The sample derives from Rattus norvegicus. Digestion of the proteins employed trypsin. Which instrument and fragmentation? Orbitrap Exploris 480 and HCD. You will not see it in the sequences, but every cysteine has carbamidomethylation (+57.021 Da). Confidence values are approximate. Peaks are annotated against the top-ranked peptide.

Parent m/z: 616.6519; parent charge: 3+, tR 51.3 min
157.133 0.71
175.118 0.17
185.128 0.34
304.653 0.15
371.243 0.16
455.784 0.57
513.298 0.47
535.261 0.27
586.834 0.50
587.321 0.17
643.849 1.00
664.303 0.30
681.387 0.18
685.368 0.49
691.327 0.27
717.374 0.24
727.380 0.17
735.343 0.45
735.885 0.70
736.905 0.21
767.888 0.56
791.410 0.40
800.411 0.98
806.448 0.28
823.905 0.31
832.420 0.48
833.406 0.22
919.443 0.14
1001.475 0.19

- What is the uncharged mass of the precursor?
  By the relation M = (m/z − 1.00728) × 3, M is 1846.934 Da.

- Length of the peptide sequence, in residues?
  16 residues long.

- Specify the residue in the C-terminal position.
  It is arginine (R).

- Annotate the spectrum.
  175.118: y1 +R, 371.243: y3 +PV, 455.784: y8(2+), 513.298: y9(2+) +D, 586.834: y10(2+) +F, 643.849: y11(2+) +N, 717.374: y12(2+) +M(+15.99), 767.888: y13(2+) +T, 832.420: y14(2+) +E, 185.128: b2 +AL, 681.387: y6-NH3, 685.368: y12-CH4SO(2+), 823.905: y14-NH3(2+), 157.133: a2

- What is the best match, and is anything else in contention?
  ALETM(+15.99)NFDVINGRPVR (0.99)

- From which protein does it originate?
  Poly(A) binding protein, cytoplasmic 1-like 2A (Pabpc1l2b, A0A8I5ZSJ2), residues 385 to 400.

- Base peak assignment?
  That peak, m/z 643.849, is y11(2+): the last 11 residues (NFDVINGRPVR), charge 2+.

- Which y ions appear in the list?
  y1, y3, y8, y9, y10, y11, y12, y13 and y14.

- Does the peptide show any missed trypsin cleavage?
  No site was missed.